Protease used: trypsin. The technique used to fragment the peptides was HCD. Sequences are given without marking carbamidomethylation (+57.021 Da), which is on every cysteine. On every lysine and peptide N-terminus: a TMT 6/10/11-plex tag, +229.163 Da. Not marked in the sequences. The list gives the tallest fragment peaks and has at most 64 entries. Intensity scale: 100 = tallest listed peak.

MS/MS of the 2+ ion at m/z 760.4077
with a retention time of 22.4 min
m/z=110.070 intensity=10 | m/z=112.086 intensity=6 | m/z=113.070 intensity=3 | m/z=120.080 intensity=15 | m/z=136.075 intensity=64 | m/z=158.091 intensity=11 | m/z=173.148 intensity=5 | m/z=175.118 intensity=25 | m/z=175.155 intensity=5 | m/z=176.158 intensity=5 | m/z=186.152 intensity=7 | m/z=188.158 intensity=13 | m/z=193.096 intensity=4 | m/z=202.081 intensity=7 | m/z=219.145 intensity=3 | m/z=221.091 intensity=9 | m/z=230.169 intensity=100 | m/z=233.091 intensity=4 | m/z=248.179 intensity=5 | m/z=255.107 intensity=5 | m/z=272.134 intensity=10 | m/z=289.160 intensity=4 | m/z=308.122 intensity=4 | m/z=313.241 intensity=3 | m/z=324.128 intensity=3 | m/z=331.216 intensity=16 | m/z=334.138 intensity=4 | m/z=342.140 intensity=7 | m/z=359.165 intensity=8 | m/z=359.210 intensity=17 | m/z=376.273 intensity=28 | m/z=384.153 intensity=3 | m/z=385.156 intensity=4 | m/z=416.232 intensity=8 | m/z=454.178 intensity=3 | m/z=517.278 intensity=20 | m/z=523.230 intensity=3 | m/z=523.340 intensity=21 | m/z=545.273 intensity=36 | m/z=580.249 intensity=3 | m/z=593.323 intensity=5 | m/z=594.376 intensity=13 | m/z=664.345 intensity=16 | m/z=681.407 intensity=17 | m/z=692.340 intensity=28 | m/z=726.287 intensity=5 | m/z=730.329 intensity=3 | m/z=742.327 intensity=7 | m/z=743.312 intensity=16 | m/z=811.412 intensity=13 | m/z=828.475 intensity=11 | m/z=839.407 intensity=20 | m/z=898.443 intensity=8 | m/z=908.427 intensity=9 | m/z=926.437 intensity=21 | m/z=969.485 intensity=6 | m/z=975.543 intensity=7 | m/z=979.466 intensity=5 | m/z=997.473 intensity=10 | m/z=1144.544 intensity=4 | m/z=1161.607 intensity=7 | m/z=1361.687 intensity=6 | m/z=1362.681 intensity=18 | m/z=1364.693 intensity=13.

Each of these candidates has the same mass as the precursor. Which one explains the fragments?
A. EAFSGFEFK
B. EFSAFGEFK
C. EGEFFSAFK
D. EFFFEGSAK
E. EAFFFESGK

Answer: C

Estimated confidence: 0.99
Peaks accounted for: 120.080 -> F immonium; 230.169 -> tag ion; 331.216 -> a1; 334.138 -> GEF internal; 359.210 -> b1; 376.273 -> y1; 416.232 -> b2; 517.278 -> a3; 523.340 -> y2; 545.273 -> b3; 594.376 -> y3; 664.345 -> a4; 681.407 -> y4; 692.340 -> b4; 811.412 -> a5; 828.475 -> y5; 839.407 -> b5; 898.443 -> a6; 908.427 -> b6-18; 926.437 -> b6; 969.485 -> a7; 975.543 -> y6; 979.466 -> b7-18; 997.473 -> b7; 1144.544 -> b8; 1161.607 -> y8